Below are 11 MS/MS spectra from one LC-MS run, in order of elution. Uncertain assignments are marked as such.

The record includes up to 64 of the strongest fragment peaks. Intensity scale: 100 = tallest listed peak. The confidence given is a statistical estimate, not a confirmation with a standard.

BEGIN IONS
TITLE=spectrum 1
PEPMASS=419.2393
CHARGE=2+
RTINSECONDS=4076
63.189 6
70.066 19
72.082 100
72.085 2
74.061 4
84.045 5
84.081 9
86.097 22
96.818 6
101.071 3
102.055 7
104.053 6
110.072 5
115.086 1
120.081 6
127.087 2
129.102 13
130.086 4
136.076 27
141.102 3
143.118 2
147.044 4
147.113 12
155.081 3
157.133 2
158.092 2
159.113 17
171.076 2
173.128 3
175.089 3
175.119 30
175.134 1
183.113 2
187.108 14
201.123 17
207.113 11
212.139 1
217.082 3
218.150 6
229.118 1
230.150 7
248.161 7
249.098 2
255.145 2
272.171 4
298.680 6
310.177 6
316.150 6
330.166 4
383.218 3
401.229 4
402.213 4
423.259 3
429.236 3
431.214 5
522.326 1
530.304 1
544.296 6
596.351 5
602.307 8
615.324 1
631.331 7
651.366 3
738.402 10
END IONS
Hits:
1) VSEVLYK | 99%
Peak assignments: 72.082 (immonium V); 84.045 (immonium E-H2O); 84.081 (immonium K-NH3); 86.097 (immonium L/I); 102.055 (immonium E); 129.102 (y1-H2O+); 130.086 (y1-NH3+); 136.076 (immonium Y); 147.113 (y1+); 159.113 (a2+); 187.108 (b2+); 201.123 (internal EV-CO); 217.082 (internal SE); 229.118 (internal EV); 310.177 (y2+); 316.150 (b3+); 423.259 (y3+); 429.236 (internal SEVL); 522.326 (y4+); 651.366 (y5+); 738.402 (y6+)

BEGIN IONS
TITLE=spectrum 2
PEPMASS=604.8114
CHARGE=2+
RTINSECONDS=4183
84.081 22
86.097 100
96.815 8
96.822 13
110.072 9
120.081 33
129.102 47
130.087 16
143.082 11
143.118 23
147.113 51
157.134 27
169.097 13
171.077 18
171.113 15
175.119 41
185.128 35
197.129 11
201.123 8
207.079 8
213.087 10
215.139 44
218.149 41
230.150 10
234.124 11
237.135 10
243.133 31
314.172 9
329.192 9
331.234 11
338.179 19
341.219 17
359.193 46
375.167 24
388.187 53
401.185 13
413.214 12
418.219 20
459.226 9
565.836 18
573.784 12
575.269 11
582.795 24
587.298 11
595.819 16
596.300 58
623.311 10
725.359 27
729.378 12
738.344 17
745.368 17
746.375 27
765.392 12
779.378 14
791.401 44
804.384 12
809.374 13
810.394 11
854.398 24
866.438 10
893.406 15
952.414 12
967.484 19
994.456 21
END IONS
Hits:
1) NFRPYTPGTR | 90%
Peak assignments: 120.081 (immonium F); 175.119 (y1+); 234.124 (a2+); 413.214 (y4-NH3+); 418.219 (b3+); 596.300 (p-NH3++); 779.378 (b6+); 791.401 (y7+)
Looks chimeric with: LAEM[+15.9949]GITDPDK, charge 2, m/z 603.29; its peaks: 147.113 (y1+); 185.128 (b2+); 314.172 (b3+); 359.193 (y3+); 575.269 (y5+); 745.368 (y7+)

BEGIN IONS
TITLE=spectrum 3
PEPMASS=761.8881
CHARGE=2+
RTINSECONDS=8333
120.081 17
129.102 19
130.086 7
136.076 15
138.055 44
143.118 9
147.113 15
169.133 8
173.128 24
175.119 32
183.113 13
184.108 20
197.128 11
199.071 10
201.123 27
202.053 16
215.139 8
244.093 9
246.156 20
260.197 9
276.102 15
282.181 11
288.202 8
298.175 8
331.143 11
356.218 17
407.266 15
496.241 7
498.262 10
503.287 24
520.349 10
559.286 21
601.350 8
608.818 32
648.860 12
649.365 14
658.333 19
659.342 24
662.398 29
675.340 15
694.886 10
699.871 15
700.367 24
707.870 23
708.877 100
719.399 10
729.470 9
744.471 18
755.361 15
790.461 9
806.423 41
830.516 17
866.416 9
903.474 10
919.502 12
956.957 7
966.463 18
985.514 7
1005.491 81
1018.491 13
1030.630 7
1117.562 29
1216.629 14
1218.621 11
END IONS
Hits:
1) AMQLIHELEPDAR | 90%
Peak assignments: 175.119 (y1+); 246.156 (y2+); 331.143 (b3+); 700.367 (y6+); 966.463 (y8+)

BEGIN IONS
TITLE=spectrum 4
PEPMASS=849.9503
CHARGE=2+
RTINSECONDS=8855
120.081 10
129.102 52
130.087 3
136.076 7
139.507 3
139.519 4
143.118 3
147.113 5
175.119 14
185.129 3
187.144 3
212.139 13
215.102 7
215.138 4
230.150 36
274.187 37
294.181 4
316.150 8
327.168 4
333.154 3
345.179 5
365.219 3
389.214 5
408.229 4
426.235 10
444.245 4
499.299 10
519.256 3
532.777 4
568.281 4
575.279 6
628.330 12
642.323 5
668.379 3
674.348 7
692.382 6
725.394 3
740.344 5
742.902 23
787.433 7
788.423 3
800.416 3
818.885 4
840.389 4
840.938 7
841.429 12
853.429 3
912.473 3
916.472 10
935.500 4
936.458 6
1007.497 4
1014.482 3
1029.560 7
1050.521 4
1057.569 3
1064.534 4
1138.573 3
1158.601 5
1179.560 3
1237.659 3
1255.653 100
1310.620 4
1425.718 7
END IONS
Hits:
1) VDTKPELEIVADDVR | 99%
Peak assignments: 175.119 (y1+); 212.139 (internal TK-H2O); 215.102 (b2+); 230.150 (internal TK); 274.187 (y2+); 316.150 (b3+); 327.168 (internal DTK-H2O); 345.179 (internal DTK); 389.214 (y3+); 426.235 (b4-H2O+); 444.245 (b4+); 575.279 (y5+); 628.330 (y11++); 674.348 (y6+); 692.382 (y12++); 742.902 (y13++); 787.433 (y7+); 800.416 (y14++); 840.938 (p-H2O++); 841.429 (p-NH3++); 912.473 (b8+); 916.472 (y8+); 1029.560 (y9+); 1158.601 (y10+); 1255.653 (y11+); 1425.718 (b13+)
Looks chimeric with: FANWEDGDRIEAFK, charge 2, m/z 849.40; its peaks: 147.113 (y1+); 294.181 (y2+); 333.154 (b3+); 365.219 (y3+); 935.500 (y8+); 1050.521 (y9+); 1179.560 (y10+)

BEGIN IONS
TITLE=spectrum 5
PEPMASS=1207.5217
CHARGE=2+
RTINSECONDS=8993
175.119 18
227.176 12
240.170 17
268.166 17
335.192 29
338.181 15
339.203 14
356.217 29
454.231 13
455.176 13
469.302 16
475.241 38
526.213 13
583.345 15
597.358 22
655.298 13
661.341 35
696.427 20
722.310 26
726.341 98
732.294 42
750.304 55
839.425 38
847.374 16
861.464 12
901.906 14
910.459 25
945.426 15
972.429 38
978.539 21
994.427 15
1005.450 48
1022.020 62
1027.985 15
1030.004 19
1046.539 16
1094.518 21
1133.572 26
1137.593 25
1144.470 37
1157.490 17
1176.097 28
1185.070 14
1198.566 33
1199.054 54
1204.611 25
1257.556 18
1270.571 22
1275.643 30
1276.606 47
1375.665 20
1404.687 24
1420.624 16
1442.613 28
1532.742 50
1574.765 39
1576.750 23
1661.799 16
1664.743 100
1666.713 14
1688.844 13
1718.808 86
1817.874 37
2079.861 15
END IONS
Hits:
1) [-17.0265]-QDEVASHPFYIGDSGYNTDSTK | 90%
Peak assignments: 335.192 (y3+); 455.176 (b4+); 526.213 (b5+); 655.298 (b12-H2O++); 722.310 (a7+); 732.294 (b7-H2O+); 750.304 (b7+); 972.429 (y9+); 994.427 (b9+); 1144.470 (y11+); 1157.490 (b10+); 1257.556 (y12+); 1270.571 (b11+); 1420.624 (y13+); 1442.613 (b13+); 1664.743 (y15+); 2079.861 (b19+)

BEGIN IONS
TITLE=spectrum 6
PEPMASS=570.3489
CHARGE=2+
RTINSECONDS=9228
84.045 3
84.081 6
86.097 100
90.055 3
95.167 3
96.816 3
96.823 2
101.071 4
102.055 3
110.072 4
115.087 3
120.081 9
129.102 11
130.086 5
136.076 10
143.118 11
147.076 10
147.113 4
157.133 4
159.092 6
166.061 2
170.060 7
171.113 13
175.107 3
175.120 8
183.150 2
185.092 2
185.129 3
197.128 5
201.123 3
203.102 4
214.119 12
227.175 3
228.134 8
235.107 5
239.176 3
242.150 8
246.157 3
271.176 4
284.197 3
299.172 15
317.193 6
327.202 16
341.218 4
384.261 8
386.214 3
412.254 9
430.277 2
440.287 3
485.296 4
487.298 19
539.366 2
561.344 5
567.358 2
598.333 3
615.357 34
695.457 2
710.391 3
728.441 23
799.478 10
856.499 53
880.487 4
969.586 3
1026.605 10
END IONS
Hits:
1) AVGIPM[+15.9949]LPVVK | 75%
Peak assignments: 84.081 (immonium K-NH3); 86.097 (immonium L/I); 129.102 (y1-H2O+); 130.086 (y1-NH3+); 143.118 (a2+); 147.113 (y1+); 171.113 (b2+); 228.134 (b3+); 341.218 (b4+); 485.296 (y9++); 561.344 (p-H2O++); 799.478 (y7+); 969.586 (y9+)

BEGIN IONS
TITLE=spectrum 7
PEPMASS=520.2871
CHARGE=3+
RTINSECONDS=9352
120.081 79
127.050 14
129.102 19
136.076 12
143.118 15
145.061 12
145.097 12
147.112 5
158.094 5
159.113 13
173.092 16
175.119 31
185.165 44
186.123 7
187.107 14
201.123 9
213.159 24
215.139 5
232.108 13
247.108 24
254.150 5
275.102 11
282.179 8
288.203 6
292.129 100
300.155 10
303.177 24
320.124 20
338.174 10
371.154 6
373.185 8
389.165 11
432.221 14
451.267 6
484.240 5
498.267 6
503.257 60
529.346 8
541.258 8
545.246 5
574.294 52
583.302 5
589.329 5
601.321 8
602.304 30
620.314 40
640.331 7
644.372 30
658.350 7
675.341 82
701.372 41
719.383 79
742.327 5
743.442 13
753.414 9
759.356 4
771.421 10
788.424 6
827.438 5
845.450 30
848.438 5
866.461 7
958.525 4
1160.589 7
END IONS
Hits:
1) VLSVSDIGITAAEQR | 99%
Peak assignments: 158.094 (y1-NH3+); 175.119 (y1+); 185.165 (a2+); 213.159 (b2+); 282.179 (b3-H2O+); 303.177 (y2+); 338.174 (y6++); 389.165 (internal SVSD); 432.221 (y3+); 503.257 (y4+); 574.294 (y5+); 583.302 (b6-H2O+); 601.321 (b6+); 675.341 (y6+); 753.414 (b8-H2O+); 771.421 (b8+); 788.424 (y7+); 827.438 (y8-H2O+); 845.450 (y8+); 958.525 (y9+); 1160.589 (y11+)

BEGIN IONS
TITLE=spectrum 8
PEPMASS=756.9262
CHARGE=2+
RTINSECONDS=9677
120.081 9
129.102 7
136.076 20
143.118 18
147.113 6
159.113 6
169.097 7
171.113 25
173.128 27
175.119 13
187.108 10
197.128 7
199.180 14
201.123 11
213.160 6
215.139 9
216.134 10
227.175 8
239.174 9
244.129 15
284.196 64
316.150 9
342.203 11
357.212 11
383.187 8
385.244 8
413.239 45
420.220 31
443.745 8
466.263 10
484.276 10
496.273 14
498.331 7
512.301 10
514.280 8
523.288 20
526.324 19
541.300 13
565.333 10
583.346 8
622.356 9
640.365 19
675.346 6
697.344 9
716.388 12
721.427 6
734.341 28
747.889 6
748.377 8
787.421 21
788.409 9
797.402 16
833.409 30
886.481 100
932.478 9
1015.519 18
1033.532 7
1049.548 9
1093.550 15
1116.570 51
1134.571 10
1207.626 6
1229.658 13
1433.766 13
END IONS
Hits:
1) GILITEPAMQQLAK | 90%
Peak assignments: 129.102 (y1-H2O+); 143.118 (a2+); 147.113 (y1+); 171.113 (b2+); 201.123 (y2-NH3+); 284.196 (b3+); 443.745 (y8++); 498.331 (b5+); 886.481 (y8+); 1015.519 (y9+); 1116.570 (y10+); 1229.658 (y11+)

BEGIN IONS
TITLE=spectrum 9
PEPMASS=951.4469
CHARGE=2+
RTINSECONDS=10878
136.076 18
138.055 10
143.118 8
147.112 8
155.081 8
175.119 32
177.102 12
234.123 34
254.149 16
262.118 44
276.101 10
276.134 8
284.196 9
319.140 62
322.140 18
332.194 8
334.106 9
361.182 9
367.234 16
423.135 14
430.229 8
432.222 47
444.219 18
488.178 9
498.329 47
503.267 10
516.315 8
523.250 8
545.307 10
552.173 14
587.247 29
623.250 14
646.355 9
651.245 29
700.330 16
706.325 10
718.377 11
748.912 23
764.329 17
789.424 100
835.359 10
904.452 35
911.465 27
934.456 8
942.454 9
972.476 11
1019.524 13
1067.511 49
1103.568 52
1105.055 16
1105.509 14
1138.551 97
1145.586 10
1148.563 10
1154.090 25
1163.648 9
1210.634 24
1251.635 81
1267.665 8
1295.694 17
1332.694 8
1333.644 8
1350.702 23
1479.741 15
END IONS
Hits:
1) AM[+15.9949]GM[+15.9949]EVIAYDPFIAADR | 90%
Peak assignments: 136.076 (immonium Y); 155.081 (b2-CH4SO+); 175.119 (y1+); 276.101 (b3+); 284.196 (internal VIA); 332.194 (internal FIA); 334.106 (internal GM[+15.9949]E); 361.182 (y3+); 423.135 (b4+); 432.222 (y4+); 444.219 (y8-NH3++); 488.178 (b5-CH4SO+); 545.307 (y5+); 552.173 (b5+); 587.247 (b6-CH4SO+); 623.250 (a6+); 651.245 (b6+); 700.330 (b7-CH4SO+); 764.329 (b7+); 789.424 (y7+); 835.359 (b8+); 904.452 (y8+); 1067.511 (y9+); 1138.551 (y10+); 1251.635 (y11+); 1332.694 (y12-H2O+); 1350.702 (y12+); 1479.741 (y13+)

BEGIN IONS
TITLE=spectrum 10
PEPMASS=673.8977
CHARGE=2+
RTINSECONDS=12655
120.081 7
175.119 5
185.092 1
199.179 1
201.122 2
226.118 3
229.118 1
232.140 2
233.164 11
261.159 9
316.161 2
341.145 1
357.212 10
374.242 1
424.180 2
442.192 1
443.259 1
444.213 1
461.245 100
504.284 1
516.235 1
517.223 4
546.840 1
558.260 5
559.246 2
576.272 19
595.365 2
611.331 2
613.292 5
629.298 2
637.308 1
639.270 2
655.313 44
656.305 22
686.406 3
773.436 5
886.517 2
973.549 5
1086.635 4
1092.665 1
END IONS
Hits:
1) FLLSLSPSEILK | 90%
Peak assignments: 120.081 (immonium F); 233.164 (a2+); 261.159 (b2+); 374.242 (b3+); 443.259 (b4-H2O+); 686.406 (y6+); 773.436 (y7+); 886.517 (y8+); 973.549 (y9+); 1086.635 (y10+)

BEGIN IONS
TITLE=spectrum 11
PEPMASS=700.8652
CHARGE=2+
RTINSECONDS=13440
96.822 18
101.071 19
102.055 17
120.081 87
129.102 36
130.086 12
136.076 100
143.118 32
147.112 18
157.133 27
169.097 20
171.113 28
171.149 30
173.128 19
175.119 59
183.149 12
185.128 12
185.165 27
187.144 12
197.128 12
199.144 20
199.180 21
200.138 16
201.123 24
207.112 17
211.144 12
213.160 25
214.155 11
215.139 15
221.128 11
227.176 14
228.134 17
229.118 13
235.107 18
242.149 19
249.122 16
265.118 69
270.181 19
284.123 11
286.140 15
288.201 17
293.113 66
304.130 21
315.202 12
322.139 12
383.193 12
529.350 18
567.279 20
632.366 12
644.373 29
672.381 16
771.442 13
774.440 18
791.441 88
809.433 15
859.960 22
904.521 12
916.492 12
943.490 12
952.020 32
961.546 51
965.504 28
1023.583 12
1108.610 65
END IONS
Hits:
1) YEFGIFDQLIR | 99%
Peak assignments: 101.071 (immonium Q); 102.055 (immonium E); 120.081 (immonium F); 136.076 (immonium Y); 143.118 (internal GI-CO); 171.113 (internal GI); 175.119 (y1+); 199.180 (internal LI-CO); 214.155 (internal QL-CO); 227.176 (internal LI); 242.149 (internal QL); 265.118 (a2+); 288.201 (y2+); 293.113 (b2+); 529.350 (y4+); 644.373 (y5+); 791.441 (y6+); 904.521 (y7+); 961.546 (y8+); 1108.610 (y9+)

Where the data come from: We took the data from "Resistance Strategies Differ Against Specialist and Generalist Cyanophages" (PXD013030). Conditions of this sample: organism: Synechococcus; treatment: uninfected. Digestion: trypsin. Tandem mass spectra were obtained on Q Exactive by means of HCD fragmentation.